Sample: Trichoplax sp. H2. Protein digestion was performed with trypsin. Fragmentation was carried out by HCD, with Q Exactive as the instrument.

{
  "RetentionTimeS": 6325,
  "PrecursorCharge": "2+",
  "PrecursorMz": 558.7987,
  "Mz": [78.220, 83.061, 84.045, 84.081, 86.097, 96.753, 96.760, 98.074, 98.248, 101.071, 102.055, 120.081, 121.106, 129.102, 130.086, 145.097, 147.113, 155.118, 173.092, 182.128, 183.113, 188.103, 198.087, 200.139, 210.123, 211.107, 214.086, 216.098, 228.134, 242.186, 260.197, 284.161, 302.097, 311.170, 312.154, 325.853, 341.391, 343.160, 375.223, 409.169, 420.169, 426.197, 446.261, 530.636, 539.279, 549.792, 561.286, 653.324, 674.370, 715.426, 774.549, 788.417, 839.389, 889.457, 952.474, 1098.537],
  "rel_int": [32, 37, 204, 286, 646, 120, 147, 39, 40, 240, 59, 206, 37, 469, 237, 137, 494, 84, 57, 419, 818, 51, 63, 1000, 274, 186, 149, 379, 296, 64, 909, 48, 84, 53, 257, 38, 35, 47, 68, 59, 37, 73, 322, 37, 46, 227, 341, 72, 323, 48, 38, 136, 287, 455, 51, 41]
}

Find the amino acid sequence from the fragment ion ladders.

A precursor at m/z 558.7987 with charge 2+ means a neutral mass of 1115.583 Da.

y series, read from the C-terminus, starting from water plus a proton (19.018):
y1 147.113: +128.095 = K
y2 260.197: +113.084 = L/I
y3 375.223: +115.026 = D
y4 446.261: +71.038 = A
y5 561.286: +115.025 = D
y6 674.370: +113.084 = L/I
y7 788.417: +114.047 = N
y8 889.457: +101.040 = T
Taking the last y ion from MH+ leaves 227.13 = perhaps A + R, or L/I + N, or Q + V (order unknown)

That gives [227.13]TNLDADLK; these steps do not settle the rest. Leu and Ile weigh the same, so both are written L.

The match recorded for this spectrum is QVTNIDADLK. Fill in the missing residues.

227.13: QV, 227.127 by calculation
Peptide mass: 1115.582 Da (calculated).

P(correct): 99%
Interpreted peaks: 84.045 is immonium Q-NH3, 84.081 is immonium K-NH3, 86.097 is immonium L/I, 101.071 is a1+, 129.102 is y1-H2O+, 130.086 is y1-NH3+, 147.113 is y1+, 188.103 is internal TN-CO, 198.087 is internal TN-H2O, 200.139 is a2+, 210.123 is b2-H2O+, 211.107 is b2-NH3+, 216.098 is internal TN, 228.134 is b2+, 242.186 is y2-H2O+, 260.197 is y2+, 302.097 is internal DAD, 311.170 is b3-H2O+, 312.154 is b3-NH3+, 343.160 is internal NID, 375.223 is y3+, 426.197 is b4-NH3+, 446.261 is y4+, 539.279 is b5-NH3+, 549.792 is precursor-H2O++, 561.286 is y5+, 653.324 is b6-H2O+, 674.370 is y6+, 788.417 is y7+, 839.389 is b8-H2O+, 889.457 is y8+, 952.474 is b9-H2O+